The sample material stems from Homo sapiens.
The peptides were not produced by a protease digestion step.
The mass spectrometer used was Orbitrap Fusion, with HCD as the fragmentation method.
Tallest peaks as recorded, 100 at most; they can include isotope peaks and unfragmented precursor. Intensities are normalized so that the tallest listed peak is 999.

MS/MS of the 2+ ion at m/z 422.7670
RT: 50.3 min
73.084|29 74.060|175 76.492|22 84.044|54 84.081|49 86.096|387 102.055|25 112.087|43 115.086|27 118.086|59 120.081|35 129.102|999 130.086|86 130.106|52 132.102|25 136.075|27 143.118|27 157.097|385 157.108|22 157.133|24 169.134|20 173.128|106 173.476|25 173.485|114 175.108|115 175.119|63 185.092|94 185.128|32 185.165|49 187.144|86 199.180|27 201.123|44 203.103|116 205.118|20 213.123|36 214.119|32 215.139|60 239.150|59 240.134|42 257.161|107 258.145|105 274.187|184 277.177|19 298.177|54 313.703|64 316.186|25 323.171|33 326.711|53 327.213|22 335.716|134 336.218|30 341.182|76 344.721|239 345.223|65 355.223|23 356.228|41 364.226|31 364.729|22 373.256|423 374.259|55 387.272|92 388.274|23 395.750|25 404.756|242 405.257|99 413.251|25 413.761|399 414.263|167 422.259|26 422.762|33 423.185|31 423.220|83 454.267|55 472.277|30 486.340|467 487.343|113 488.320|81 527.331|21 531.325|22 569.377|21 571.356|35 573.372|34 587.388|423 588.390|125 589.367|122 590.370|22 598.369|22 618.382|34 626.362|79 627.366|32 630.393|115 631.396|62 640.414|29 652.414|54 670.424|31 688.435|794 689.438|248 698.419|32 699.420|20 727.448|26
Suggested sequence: GVTTIVRV (prob. 75%); or GVTTLVRV (prob. 25%)
These differ only by I and L, which have the same mass.
Explained peaks for the first candidate: T immonium = 74.060, L/I immonium = 86.096, R-17 immonium = 112.087, y1 = 118.086, a2 = 129.102, a2 M+1 = 130.106, b2 = 157.097, int VT-28 = 173.128, int TT-28 = 175.108, int TT-18 = 185.092, int TI-28 = 187.144, int VT = 201.123, int TT = 203.103, int TI = 215.139, b3-18 = 240.134, y2-17 = 257.161, b3 = 258.145, y2 = 274.187, int TTI-18 = 298.177, int TTI = 316.186, y6-18(2+) = 335.716, y6-18(2+) M+1 = 336.218, b4-18 = 341.182, y6(2+) = 344.721, y6(2+) M+1 = 345.223, b7-18(2+) = 355.223, y3-17 = 356.228, b7(2+) = 364.226, b7(2+) M+1 = 364.729, y3 = 373.256, y3 M+1 = 374.259, precursor-18(2+) = 413.761, precursor-18(2+) M+1 = 414.263, b5-18 = 454.267, b5 = 472.277, y4 = 486.340, y4 M+1 = 487.343, y5-18 = 569.377, y5 = 587.388, y5 M+1 = 588.390, y6-18 = 670.424, y6 = 688.435, y6 M+1 = 689.438, b7 = 727.448